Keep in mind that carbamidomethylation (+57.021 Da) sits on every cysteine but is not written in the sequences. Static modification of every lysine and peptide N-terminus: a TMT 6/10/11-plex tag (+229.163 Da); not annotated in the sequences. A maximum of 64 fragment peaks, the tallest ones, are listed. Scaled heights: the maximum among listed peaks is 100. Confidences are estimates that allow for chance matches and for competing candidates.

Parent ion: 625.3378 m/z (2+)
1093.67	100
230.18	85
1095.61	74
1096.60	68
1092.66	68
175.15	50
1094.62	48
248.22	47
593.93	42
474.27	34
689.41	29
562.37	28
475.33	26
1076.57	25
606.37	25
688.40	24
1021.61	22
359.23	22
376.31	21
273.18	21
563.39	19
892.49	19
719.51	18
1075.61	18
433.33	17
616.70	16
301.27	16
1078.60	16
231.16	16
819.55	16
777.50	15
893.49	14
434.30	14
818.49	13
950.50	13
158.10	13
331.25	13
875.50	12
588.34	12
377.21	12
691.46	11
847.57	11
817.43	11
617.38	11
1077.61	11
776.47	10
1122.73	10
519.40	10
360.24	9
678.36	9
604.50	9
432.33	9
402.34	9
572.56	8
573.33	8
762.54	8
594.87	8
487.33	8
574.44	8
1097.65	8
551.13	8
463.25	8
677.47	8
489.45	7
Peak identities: y1 (376.31), y2 (433.33), y3 (562.37), y4 (677.47), y5 (776.47), b1 (359.23), b2 (474.27), b3 (573.33), b4 (688.40), b5 (817.43), a1 (331.25)
Candidate peptides:
* EDVDEGK, 90%
Mods: only the fixed ones; Formula: C47[13C]8H90N10[15N]2O20; Error: +0.6 ppm; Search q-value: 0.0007; From protein: Chromodomain-helicase-DNA-binding protein 8 (CHD8, Q9HCK8); Organism: Homo sapiens; Precursor neutral mass: 1248.661 Da

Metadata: Sample organism: Homo sapiens. Proteins were proteolysed with trypsin. Setup: Orbitrap Fusion, HCD. Low-resolution MS/MS; allow 0.5 m/z on fragment masses.